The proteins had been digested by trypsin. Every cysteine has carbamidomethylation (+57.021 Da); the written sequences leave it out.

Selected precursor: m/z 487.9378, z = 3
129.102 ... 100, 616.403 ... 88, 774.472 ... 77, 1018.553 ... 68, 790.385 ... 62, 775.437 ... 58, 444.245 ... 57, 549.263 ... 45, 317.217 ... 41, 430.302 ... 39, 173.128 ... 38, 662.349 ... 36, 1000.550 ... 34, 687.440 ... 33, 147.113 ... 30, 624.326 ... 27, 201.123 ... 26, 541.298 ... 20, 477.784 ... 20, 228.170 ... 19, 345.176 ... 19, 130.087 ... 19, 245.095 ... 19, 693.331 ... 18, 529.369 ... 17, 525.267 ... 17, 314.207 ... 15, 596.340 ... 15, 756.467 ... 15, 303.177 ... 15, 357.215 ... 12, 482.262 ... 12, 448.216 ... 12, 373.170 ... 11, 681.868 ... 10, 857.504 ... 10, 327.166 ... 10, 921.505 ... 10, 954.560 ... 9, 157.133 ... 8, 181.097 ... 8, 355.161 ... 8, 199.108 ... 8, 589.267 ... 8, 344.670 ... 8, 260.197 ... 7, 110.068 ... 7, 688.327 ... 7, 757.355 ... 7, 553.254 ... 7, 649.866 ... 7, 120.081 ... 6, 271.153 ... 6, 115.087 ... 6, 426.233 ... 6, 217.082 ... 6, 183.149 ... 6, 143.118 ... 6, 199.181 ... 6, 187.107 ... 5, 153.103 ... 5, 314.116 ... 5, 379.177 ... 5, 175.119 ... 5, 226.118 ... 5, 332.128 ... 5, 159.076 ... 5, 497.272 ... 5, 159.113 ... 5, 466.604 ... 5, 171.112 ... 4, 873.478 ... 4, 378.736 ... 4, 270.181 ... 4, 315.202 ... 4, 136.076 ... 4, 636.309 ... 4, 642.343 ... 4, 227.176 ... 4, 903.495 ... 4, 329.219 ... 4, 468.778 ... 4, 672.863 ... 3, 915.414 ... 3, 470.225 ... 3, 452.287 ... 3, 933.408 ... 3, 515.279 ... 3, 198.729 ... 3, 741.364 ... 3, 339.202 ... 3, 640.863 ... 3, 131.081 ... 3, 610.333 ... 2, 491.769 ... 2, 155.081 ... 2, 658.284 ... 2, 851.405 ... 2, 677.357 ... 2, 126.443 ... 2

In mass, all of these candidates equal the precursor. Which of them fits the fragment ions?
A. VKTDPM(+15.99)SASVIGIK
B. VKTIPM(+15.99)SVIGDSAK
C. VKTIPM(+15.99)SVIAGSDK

Option A: VKTDPM(+15.99)SASVIGIK. b and y ions matched to peaks: 19 for A, 5 for B and 5 for C.

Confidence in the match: secure, 99%
Labelled peaks: 147.113 = y1+, 260.197 = y2+, 317.217 = y3+, 159.113 = y3++, 430.302 = y4+, 529.369 = y5+, 616.403 = y6+, 687.440 = y7+, 774.472 = y8+, 921.505 = y9+, 1018.553 = y10+, 681.868 = y13++, 228.170 = b2+, 329.219 = b3+, 444.245 = b4+, 541.298 = b5+, 271.153 = b5++, 688.327 = b6+, 344.670 = b6++, 129.102 = y1-H2O+, 130.087 = y1-NH3+, 756.467 = y8-H2O+, 378.736 = y8-H2O++, 857.504 = y9-CH4SO+, 903.495 = y9-H2O+, 954.560 = y10-CH4SO+, 1000.550 = y10-H2O+, 649.866 = y13-CH4SO++, 672.863 = y13-H2O++, 426.233 = b4-H2O+, 757.355 = b7-H2O+, 379.177 = b7-H2O++, 915.414 = b9-H2O+, 466.604 = prec-CH4SO+++, 482.262 = prec-NH3+++, 131.081 = SA-CO internal, 143.118 = IG-CO internal, 159.076 = SA internal, 171.112 = IG internal, 187.107 = SV internal, 217.082 = TD internal, 245.095 = PM(+15.99) internal, 270.181 = VIG internal, 314.116 = PM(+15.99)S-H2O internal, 327.166 = KTD-H2O internal, 332.128 = PM(+15.99)S internal, 345.176 = KTD internal, 357.215 = SVIG internal, 589.267 = PM(+15.99)SASV internal
Probable second peptide in the scan: AIPGAFDQR/2 at m/z 487.76, with 175.119 = y1+, 303.177 = y2+, 339.202 = b4+, 636.309 = y5+, 693.331 = y6+, 790.385 = y7+